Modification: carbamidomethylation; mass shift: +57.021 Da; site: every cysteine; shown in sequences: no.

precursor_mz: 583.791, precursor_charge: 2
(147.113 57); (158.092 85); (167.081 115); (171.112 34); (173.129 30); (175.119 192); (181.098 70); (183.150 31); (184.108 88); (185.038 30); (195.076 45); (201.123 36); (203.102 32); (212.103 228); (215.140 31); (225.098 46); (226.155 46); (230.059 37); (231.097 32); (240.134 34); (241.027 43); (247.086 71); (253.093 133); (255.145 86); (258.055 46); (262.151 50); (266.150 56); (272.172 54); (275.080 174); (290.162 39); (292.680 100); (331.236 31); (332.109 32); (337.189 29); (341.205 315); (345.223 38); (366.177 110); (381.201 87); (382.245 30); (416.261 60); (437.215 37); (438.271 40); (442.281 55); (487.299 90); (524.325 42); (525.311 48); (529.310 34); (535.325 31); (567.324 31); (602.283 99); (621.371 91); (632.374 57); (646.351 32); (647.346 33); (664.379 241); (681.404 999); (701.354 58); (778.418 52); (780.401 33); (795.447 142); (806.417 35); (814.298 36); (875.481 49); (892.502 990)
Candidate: NCPNPPAAGLR (prob. 99%)
Modifications: only the fixed ones
Chemical formula: C48H79N17O15S
Intensity explained: 66%
Neutral mass: 1165.567 Da
Stretches of unproven order: N1-C2, G9-L10
Assigned peaks: y1-NH3 (158.092), GL internal (171.112), y1 (175.119), PN-CO internal (184.108), PN internal (212.103), PAA internal (240.134), a2 (247.086), b2-NH3 (258.055), PPA internal (266.150), b2 (275.080), y6^2 (292.680), PPAA internal (337.189), y7^2 (341.205), y3 (345.223), y4 (416.261), y5 (487.299), y6-NH3 (567.324), y7-NH3 (664.379), y7 (681.404), y8-NH3 (778.418), y8 (795.447), y9-NH3 (875.481), y9 (892.502)

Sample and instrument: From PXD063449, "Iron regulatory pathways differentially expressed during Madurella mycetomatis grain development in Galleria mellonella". The sample was obtained from Madurella mycetomatis. Conditions of this sample: strain: MM55; material: mycelia; treatment: iron limitation; time: 7 days; medium: iron-deplete yeast nitrogen base with glucose and glutamine, pH 6.5; extract: SDS lysate, FASP tryptic digest. Proteolytic enzyme: trypsin. Fragment spectra were generated by HCD and measured on Q Exactive.